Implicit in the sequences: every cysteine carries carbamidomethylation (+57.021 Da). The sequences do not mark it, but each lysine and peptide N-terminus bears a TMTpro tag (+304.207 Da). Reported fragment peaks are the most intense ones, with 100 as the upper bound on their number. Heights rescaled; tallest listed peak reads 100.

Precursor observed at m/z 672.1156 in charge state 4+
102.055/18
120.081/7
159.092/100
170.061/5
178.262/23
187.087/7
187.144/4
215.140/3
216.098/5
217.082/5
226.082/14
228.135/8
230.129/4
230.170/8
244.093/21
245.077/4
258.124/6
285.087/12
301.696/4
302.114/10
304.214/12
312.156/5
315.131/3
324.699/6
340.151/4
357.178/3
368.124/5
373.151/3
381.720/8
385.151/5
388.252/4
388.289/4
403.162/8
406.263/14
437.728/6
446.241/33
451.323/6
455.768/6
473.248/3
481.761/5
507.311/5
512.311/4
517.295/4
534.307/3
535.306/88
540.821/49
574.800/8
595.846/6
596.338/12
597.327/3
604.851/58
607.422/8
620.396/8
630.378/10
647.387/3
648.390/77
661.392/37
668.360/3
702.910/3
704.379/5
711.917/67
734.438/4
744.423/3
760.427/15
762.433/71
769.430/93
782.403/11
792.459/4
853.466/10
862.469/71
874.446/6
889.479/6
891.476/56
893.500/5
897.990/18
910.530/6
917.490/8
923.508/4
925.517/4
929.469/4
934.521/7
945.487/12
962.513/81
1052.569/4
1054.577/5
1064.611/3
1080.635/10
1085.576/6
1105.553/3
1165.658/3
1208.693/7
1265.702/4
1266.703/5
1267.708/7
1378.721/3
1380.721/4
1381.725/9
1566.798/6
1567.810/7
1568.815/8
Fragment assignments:
159.092 imm(W)
769.430 y11++
535.306 b2
962.513 b6
648.390 b3
762.433 b4
862.469 y12++
711.917 y10++
604.851 y8++
891.476 b5
540.821 y7++
661.392 y9++
244.093 int(NE)
102.055 imm(E)
897.990 y13++
760.427 y11-H2O++
226.082 int(NE-H2O)
406.263 b1
945.487 b6-NH3
596.338 y8-NH3++
304.214 y2++
853.466 y12-H2O++
302.114 int(WD)
1080.635 y7
630.378 b3-H2O
620.396 a3
403.162 int(WDT)
228.135 int(LN)
607.422 y2
1208.693 y8
934.521 a6
455.768 y5++
910.530 y5
258.124 int(AW)
889.479 y13-NH3++
451.323 y1
874.446 b5-NH3
595.846 y8-H2O++
217.082 int(DT)
893.500 y5-NH3
507.311 a2
385.151 int(WDT-H2O)
216.098 int(NE-CO)
187.144 int(TL-CO)
230.129 int(AW-CO)
517.295 b2-H2O
512.311 y6++
792.459 y4-NH3
734.438 a4
744.423 b4-H2O
373.151 int(AWD)
357.178 int(ELN)
702.910 y10-H2O++
315.131 int(NEA)
215.140 int(TL)
Peptide candidates:
1) TELNEAWDTLQGLTSDRK [0.99]
Formula: C104[13C]14H191N27[15N]4O39
Calculated monoisotopic mass: 2684.4267 Da
Mass error: +2.5 ppm
Protein match: Spectrin alpha chain, erythrocytic 1 (Spta1, P08032)
Location: 1263-1280
Taxon: Mus musculus

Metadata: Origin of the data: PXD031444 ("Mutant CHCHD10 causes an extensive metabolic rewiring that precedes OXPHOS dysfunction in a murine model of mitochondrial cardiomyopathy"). Taxon: Mus musculus. Recorded for this sample: material: heart. Enzymatic digestion was performed using trypsin. Fragment spectra were generated by HCD and measured on Orbitrap Fusion Lumos.